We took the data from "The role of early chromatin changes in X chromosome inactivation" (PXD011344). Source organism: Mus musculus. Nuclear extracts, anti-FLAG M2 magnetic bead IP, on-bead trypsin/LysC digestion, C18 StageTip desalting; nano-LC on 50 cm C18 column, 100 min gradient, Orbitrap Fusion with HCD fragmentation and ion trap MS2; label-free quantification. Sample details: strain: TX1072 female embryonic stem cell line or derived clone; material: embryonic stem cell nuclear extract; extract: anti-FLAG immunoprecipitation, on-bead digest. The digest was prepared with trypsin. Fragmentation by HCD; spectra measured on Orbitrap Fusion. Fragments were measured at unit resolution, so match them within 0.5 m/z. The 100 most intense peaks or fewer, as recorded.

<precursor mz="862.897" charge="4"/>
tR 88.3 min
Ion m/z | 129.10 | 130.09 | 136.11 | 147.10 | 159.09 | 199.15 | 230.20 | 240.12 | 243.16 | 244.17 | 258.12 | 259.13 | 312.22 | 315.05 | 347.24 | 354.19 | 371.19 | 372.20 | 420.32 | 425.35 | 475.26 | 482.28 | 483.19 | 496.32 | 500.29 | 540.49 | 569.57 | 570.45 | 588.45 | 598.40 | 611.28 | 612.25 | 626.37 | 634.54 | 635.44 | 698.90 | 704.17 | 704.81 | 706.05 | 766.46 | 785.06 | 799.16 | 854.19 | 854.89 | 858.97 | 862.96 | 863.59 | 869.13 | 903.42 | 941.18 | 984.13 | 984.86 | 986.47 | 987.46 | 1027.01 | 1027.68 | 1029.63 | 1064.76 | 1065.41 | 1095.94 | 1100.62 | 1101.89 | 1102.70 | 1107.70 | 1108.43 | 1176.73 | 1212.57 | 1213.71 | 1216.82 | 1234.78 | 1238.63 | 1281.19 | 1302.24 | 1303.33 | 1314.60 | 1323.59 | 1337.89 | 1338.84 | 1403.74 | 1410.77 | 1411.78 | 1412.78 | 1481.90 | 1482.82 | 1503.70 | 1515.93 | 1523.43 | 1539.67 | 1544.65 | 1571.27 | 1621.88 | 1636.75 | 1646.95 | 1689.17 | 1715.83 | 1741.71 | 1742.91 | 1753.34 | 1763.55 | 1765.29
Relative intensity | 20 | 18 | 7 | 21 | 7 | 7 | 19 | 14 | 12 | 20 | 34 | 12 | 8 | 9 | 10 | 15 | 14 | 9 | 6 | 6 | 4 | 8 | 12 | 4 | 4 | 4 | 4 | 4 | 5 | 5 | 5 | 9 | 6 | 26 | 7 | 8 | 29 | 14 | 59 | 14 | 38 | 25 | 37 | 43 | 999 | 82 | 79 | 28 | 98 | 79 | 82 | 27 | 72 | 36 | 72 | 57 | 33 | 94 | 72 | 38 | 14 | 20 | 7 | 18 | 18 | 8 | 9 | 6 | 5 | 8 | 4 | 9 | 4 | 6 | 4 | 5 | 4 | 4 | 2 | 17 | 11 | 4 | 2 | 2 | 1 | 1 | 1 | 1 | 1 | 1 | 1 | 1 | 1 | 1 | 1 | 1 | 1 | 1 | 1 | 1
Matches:
- QELEEICHDLEARVEEEEERCQYLQAEK: 90%
PTMs: none
Formula: C143H226N40O55S2
Calculated mass: 3447.5559 Da
Explained intensity: 18%
Bonds covered: 9 of 27
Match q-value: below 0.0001
Species: Mus musculus
Neutral mass: 3447.559 Da
Order not fixed by the main ion series: Q1-E2, L3-E4, E5-I6, H8-D9, L10-E11, R13-E18, E19-E27
Peak annotations:
129.10: y1-H2O
147.10: y1
634.54: y10^2
704.17: y17^3
706.05: b12^2
785.06: y19^3
869.13: y21^3
903.42: y22^3
984.13: y24^3
1064.76: y26^3